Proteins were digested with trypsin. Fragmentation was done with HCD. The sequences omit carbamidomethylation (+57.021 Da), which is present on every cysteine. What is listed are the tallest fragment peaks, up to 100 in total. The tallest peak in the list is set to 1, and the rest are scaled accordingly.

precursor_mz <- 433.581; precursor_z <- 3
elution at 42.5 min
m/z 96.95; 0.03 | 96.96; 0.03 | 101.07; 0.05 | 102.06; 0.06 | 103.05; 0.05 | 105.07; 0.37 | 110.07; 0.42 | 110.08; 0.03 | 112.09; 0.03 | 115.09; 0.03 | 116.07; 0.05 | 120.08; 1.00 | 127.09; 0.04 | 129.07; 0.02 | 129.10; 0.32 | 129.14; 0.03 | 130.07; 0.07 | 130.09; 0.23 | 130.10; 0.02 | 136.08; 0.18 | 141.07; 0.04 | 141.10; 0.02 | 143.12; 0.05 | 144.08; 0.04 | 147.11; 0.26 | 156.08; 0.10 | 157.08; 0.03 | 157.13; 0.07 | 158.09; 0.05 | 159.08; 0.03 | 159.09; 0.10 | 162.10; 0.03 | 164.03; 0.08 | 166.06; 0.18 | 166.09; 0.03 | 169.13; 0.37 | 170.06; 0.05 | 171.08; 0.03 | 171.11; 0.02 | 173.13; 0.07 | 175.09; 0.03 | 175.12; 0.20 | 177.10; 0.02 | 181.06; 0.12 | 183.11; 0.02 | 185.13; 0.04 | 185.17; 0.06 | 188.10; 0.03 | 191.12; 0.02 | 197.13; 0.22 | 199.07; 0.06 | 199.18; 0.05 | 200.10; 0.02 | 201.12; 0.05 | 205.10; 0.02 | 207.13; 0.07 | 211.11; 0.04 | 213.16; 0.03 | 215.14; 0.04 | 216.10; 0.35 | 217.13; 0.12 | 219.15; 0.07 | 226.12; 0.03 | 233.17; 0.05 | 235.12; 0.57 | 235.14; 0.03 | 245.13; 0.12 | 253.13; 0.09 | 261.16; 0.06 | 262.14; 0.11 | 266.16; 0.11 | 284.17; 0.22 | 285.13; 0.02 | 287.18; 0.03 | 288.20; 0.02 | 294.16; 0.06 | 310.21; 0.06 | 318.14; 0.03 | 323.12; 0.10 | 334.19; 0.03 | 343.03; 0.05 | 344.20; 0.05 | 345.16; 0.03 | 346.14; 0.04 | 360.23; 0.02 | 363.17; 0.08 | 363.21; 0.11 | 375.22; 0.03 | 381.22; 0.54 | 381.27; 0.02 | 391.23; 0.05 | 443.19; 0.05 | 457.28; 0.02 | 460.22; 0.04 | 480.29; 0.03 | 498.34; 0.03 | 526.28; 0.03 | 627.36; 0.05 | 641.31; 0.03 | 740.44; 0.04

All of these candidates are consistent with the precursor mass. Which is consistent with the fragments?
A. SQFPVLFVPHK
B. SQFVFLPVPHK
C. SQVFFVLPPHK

Option A. Count of matched b and y ions: 10 for A, 7 for B and 5 for C.

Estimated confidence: almost certain, 99%
Identified fragments: 120.08 [immonium F], 381.22 [y(3)], 110.07 [immonium H], 216.10 [b(2)], 129.10 [y(1)-H2O], 147.11 [y(1)], 130.09 [y(1)-NH3], 284.17 [y(2)], 266.16 [y(2)-H2O], 363.21 [y(3)-H2O], 363.17 [b(3)], 310.21 [internal-PVL], 199.07 [b(2)-NH3], 627.36 [y(5)], 344.20 [internal-FPV], 101.07 [immonium Q], 443.19 [b(4)-NH3], 740.44 [y(6)], 460.22 [b(4)], 346.14 [b(3)-NH3], 480.29 [y(4)], 334.19 [internal-VPH], 345.16 [b(3)-H2O], 188.10 [a(2)], 360.23 [internal-VLF], 457.28 [internal-FPVL], 191.12 [y(3) 2+]